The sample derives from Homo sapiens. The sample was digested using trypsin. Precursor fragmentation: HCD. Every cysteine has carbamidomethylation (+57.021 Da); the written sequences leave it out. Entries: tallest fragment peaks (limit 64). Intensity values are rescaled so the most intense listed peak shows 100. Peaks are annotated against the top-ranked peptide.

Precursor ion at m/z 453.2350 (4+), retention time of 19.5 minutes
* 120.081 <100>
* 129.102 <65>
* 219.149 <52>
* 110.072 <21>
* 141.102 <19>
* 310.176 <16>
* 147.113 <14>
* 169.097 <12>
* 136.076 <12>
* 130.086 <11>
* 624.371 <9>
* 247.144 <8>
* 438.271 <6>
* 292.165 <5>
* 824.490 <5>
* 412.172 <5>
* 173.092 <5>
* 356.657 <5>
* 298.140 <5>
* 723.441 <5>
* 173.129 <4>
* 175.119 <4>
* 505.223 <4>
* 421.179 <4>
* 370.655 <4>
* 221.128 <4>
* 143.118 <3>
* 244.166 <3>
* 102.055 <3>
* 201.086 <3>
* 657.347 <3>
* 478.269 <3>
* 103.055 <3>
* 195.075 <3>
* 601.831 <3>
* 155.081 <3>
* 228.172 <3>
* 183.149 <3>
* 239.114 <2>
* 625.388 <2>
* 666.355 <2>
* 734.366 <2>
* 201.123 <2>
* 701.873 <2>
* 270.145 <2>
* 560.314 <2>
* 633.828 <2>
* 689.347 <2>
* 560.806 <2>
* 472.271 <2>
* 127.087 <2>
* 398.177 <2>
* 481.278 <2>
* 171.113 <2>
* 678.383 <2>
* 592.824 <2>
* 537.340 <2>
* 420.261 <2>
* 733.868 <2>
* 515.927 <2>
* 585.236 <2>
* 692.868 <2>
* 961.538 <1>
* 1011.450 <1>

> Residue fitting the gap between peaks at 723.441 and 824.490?
Gap: 101.049 | Match: threonine (T) | Residue mass: 101.048

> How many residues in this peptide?
16 residues.

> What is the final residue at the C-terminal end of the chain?
Lysine, written K.

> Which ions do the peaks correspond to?
| m/z | ion |
|---|---|
| 102.055 | Imm-E |
| 110.072 | Imm-H |
| 120.081 | Imm-F |
| 129.102 | y1-H2O |
| 130.086 | y1-NH3 |
| 136.076 | Imm-Y |
| 141.102 | int(PA-CO) |
| 147.113 | y1 |
| 169.097 | int(PA) |
| 173.092 | int(AE-CO) |
| 173.129 | int(TV-CO) |
| 201.086 | int(AE) |
| 201.123 | int(TV) |
| 219.149 | a2 |
| 228.172 | int(VK) |
| 239.114 | int(TH) |
| 247.144 | b2 |
| 292.165 | y2-H2O |
| 298.140 | int(PAE) |
| 310.176 | y2 |
| 420.261 | y3-H2O |
| 438.271 | y3 |
| 472.271 | y8-H2O++ |
| 478.269 | int(SVKY) |
| 481.278 | y8++ |
| 537.340 | y4 |
| 560.314 | y10++ |
| 601.831 | y11-CH4SO++ |
| 624.371 | y5 |
| 633.828 | y11++ |
| 689.347 | y12-H2O++ |
| 701.873 | y13-CH4SO++ |
| 723.441 | y6 |
| 733.868 | y13++ |
| 734.366 | y13++ isotope |
| 824.490 | y7 |
| 961.538 | y8 |

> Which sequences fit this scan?
FVPAEM(ox)GTHTVSVKYK (confidence 99%)

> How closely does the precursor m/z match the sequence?
Calculation gives m/z 453.2356, hence an error of -1.2 ppm.